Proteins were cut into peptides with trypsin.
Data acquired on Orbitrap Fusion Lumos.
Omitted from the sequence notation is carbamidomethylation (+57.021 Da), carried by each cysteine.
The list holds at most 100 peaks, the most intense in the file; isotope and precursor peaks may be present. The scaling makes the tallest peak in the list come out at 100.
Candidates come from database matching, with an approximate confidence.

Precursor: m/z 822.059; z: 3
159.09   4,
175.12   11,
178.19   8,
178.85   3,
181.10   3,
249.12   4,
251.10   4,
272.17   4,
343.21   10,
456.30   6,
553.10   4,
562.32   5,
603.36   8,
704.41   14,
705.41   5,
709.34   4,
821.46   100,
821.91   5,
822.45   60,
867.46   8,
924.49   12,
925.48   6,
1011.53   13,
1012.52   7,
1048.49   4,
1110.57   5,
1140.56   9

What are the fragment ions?
* 175.12 = y1 +R
* 272.17 = y2 +P
* 343.21 = y3 +A
* 456.30 = y4 +I
* 603.36 = y5 +F
* 704.41 = y6 +T
* 867.46 = y7 +Y
* 924.49 = y8 +G
* 1011.53 = y9 +S
* 1140.56 = y10 +E
* 251.10 = b2 +YS
* 1048.49 = b9
* 249.12 = int. TF
* 705.41 = y6 isotope

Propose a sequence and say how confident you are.
YSETLKPDNFEESGYTFIAPR (0.99)